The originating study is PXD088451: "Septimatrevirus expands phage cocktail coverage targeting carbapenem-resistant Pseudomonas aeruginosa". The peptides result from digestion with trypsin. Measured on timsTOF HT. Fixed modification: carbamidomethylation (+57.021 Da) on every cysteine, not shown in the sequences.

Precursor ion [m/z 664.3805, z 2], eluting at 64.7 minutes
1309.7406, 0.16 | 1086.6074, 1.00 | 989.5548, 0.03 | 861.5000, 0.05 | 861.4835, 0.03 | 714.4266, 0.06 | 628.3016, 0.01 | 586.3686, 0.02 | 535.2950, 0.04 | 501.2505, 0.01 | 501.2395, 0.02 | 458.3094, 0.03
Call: QIPQFQQGILR, very strong
Modifications: none
Chemical formula: C60H98N18O16
Calculated mass: 1326.7408 Da
Precursor mass error: +4.2 ppm
Cleavages seen: 6 of 10
Observed mass: 1326.746 Da
Identified fragments:
458.3094  y(4)
501.2505  int. PQFQ
535.2950  y(9)-17^2+
586.3686  y(5)
714.4266  y(6)
861.5000  y(7)
989.5548  y(8)
1086.6074  y(9)